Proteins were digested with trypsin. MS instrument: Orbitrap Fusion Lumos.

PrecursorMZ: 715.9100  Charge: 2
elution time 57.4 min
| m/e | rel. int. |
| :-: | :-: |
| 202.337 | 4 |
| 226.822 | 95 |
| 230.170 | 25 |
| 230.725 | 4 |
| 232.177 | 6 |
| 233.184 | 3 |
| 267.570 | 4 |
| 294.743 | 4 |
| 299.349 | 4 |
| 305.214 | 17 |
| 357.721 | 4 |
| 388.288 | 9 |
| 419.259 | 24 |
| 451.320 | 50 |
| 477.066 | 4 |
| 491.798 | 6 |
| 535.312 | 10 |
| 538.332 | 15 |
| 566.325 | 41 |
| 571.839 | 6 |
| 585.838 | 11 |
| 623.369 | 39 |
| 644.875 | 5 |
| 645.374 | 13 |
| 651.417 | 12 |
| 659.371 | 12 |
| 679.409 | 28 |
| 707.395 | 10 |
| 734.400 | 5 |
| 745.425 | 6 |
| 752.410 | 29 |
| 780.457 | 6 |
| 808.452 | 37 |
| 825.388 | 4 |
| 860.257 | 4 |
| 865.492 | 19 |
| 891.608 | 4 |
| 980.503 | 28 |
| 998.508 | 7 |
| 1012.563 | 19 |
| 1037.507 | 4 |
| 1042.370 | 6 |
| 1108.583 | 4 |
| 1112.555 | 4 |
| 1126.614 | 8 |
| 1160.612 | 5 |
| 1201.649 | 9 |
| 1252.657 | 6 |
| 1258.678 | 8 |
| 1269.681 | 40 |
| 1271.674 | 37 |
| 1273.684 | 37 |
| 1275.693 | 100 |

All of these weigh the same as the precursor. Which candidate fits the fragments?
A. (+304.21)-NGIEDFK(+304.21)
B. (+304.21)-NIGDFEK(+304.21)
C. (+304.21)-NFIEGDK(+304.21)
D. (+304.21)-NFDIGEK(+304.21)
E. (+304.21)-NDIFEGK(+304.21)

(+304.21)-NFIEGDK(+304.21), labeled C.

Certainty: 98%
Peaks accounted for:
451.320: y1
566.325: b2
623.369: y3
808.452: b4
752.410: y4
679.409: b3
980.503: b6
419.259: b1
865.492: y5
1012.563: y6
305.214: tag ion
538.332: a2
651.417: a3
707.395: parent-NH3(2+)
780.457: a4
734.400: y4-H2O